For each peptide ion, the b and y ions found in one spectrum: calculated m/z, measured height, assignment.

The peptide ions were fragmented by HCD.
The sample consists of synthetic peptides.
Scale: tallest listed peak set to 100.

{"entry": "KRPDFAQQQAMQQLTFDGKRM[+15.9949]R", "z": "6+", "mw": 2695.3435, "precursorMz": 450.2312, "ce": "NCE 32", "m_z": [175.119, 285.203, 322.679, 324.507, 332.190, 358.198, 389.703, 422.227, 423.224, 463.237, 478.255, 486.257, 497.283, 513.761, 533.269, 550.286, 570.303, 585.804, 634.332, 640.325, 644.352, 651.325, 698.362, 715.389, 763.882, 843.447], "RelativeIntensity": [77, 8, 5, 4, 38, 40, 10, 44, 13, 39, 11, 32, 17, 100, 5, 23, 30, 29, 20, 8, 16, 16, 18, 23, 6, 10], "ion": ["y1", "b2", "b5^2+", "b8^3+", "y5^2+", "b6^2+", "y6^2+", "b7^2+", "y10^3+", "y7^2+", "y3", "b8^2+", "b4", "y8^2+", "y13^3+", "b9^2+", "y9^2+", "b10^2+", "y10^2+", "b16^3+", "b5", "b11^2+", "y11^2+", "b6", "y12^2+", "b7"]}

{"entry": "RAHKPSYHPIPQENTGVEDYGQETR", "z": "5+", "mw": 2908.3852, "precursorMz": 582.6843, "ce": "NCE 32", "m_z": [175.119, 247.153, 267.138, 276.167, 295.648, 358.858, 365.204, 377.180, 396.553, 405.209, 428.904, 471.590, 489.257, 493.299, 514.604, 533.268, 537.783, 552.618, 586.301, 590.289, 594.325, 605.308, 638.331, 642.852, 681.345, 706.881, 719.687, 753.353, 771.402, 828.424, 840.448, 861.882, 868.380, 878.948, 907.458, 956.992, 977.506, 997.422, 1021.514, 1079.027, 1096.491, 1153.512, 1187.643], "RelativeIntensity": [9, 7, 2, 21, 2, 1, 5, 6, 5, 22, 1, 8, 38, 7, 7, 22, 10, 10, 11, 100, 87, 11, 1, 3, 2, 17, 2, 32, 19, 12, 2, 2, 30, 3, 24, 2, 7, 25, 1, 2, 2, 2, 6], "ion": ["y1", "b4^2+", "y4^2+", "y2", "y5^2+", "b9^3+", "b3", "y6^2+", "b10^3+", "y3", "b11^3+", "b12^3+", "b8^2+", "b4", "b13^3+", "y4", "b9^2+", "b14^3+", "b15^3+", "y5", "b10^2+", "b16^3+", "b17^3+", "b11^2+", "b18^3+", "b12^2+", "b19^3+", "y6", "b13^2+", "b14^2+", "b7", "y15^2+", "y7", "b15^2+", "b16^2+", "b17^2+", "b8", "y8", "b18^2+", "b19^2+", "y9", "y10", "b10"]}

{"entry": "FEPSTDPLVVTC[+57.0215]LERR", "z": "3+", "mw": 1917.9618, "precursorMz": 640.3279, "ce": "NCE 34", "m_z": [166.114, 175.119, 277.118, 331.220, 467.250, 516.785, 573.327, 621.853, 679.366, 729.890, 773.406, 821.933, 834.425, 933.493], "RelativeIntensity": [2, 9, 10, 5, 1, 2, 2, 100, 7, 17, 37, 46, 2, 1], "ion": ["y2^2+", "y1", "b2", "y2", "y7^2+", "y8^2+", "y9^2+", "y10^2+", "y11^2+", "y12^2+", "y13^2+", "y14^2+", "y6", "y7"]}

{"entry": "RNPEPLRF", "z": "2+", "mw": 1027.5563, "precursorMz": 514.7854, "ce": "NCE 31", "m_z": [166.086, 249.127, 271.151, 297.653, 432.246, 497.247, 532.324, 707.383, 758.420, 872.462], "RelativeIntensity": [16, 8, 17, 8, 43, 100, 53, 39, 63, 27], "ion": ["y1", "b4^2+", "b2", "b5^2+", "b7^2+", "b4", "y4", "b6", "y6", "y7"]}

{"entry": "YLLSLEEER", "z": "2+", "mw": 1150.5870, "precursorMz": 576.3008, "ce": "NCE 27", "m_z": [175.119, 277.155, 304.162, 390.239, 433.204, 438.227, 477.271, 562.247, 590.355, 675.331, 762.363, 875.447, 988.531], "RelativeIntensity": [5, 64, 5, 8, 4, 7, 3, 16, 1, 18, 60, 100, 7], "ion": ["y1", "b2", "y2", "b3", "y3", "y7^2+", "b4", "y4", "b5", "y5", "y6", "y7", "y8"]}

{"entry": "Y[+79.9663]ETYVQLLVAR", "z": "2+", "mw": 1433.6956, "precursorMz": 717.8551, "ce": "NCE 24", "m_z": [175.119, 246.156, 345.224, 373.080, 399.763, 458.309, 474.127, 481.295, 531.819, 571.393, 596.340, 637.191, 699.451, 736.259, 798.520, 864.318, 961.583, 977.402, 1062.631, 1090.486, 1189.554], "RelativeIntensity": [8, 41, 42, 43, 2, 36, 32, 1, 12, 32, 2, 14, 100, 21, 75, 8, 53, 13, 58, 11, 8], "ion": ["y1", "y2", "y3", "b2", "y7^2+", "y4", "b3", "y8^2+", "y9^2+", "y5", "y10^2+", "b4", "y6", "b5", "y7", "b6", "y8", "b7", "y9", "b8", "b9"]}

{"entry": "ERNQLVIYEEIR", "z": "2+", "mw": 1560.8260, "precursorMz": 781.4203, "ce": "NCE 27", "m_z": [175.119, 286.151, 288.203, 400.194, 417.246, 508.780, 528.253, 546.288, 573.301, 637.822, 641.337, 709.352, 716.899, 740.405, 822.436, 853.489, 921.504, 1016.552, 1034.588, 1145.595, 1162.647, 1274.638, 1276.690, 1387.722], "RelativeIntensity": [29, 11, 100, 5, 19, 2, 3, 3, 4, 3, 3, 14, 99, 12, 24, 15, 16, 5, 9, 20, 4, 69, 16, 11], "ion": ["y1", "b2", "y2", "b3", "y3", "b8^2+", "b4", "y4", "b9^2+", "b10^2+", "b5", "y5", "y11^2+", "b6", "y6", "b7", "y7", "b8", "y8", "b9", "y9", "b10", "y10", "b11"]}

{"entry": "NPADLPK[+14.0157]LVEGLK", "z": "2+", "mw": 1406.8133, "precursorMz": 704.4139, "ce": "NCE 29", "m_z": [147.113, 212.103, 283.140, 398.167, 505.834, 511.251, 598.866, 647.392, 800.524, 897.577, 1010.661, 1125.688, 1196.725], "RelativeIntensity": [9, 18, 11, 40, 15, 22, 15, 76, 4, 100, 17, 35, 14], "ion": ["y1", "b2", "b3", "b4", "y9^2+", "b5", "y11^2+", "y12^2+", "y7", "y8", "y9", "y10", "y11"]}

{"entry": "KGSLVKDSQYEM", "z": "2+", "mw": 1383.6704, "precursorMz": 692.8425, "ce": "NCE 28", "m_z": [150.058, 186.124, 273.156, 279.101, 386.240, 408.235, 442.164, 472.264, 485.308, 553.796, 570.223, 613.403, 618.317, 657.255, 728.430, 815.462, 900.377, 943.521, 999.445, 1106.584, 1112.529, 1199.561, 1235.627, 1256.583], "RelativeIntensity": [12, 7, 5, 13, 12, 2, 13, 7, 47, 28, 2, 14, 100, 2, 11, 6, 15, 25, 8, 26, 3, 5, 5, 14], "ion": ["y1", "b2", "b3", "y2", "b4", "b8^2+", "y3", "b9^2+", "b5", "b10^2+", "y4", "b6", "b11^2+", "y5", "b7", "b8", "y7", "b9", "y8", "b10", "y9", "y10", "b11", "y11"]}

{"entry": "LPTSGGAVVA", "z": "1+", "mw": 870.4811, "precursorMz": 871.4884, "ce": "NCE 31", "m_z": [189.123, 211.144, 288.192, 312.192, 399.224, 456.245, 513.267, 584.304, 683.372, 758.404, 782.441], "RelativeIntensity": [3, 13, 3, 12, 9, 10, 13, 83, 100, 14, 39], "ion": ["y2", "b2", "y3", "b3", "b4", "b5", "b6", "b7", "b8", "y9", "b9"]}

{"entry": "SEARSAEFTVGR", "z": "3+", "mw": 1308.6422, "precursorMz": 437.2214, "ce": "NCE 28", "m_z": [166.108, 175.119, 216.632, 217.082, 232.140, 290.166, 301.648, 331.209, 366.170, 432.257, 439.704, 444.220, 490.228, 511.773, 531.252, 547.291, 579.325, 602.289, 611.812, 708.367, 731.332, 866.437, 878.400, 979.448], "RelativeIntensity": [2, 6, 5, 20, 27, 5, 2, 47, 5, 71, 1, 4, 3, 4, 3, 100, 35, 17, 15, 5, 49, 1, 10, 2], "ion": ["y3^2+", "y1", "y4^2+", "b2", "y2", "y5^2+", "b6^2+", "y3", "b7^2+", "y4", "b8^2+", "b4", "b9^2+", "y9^2+", "b5", "y10^2+", "y5", "b6", "y11^2+", "y6", "b7", "y8", "b8", "b9"]}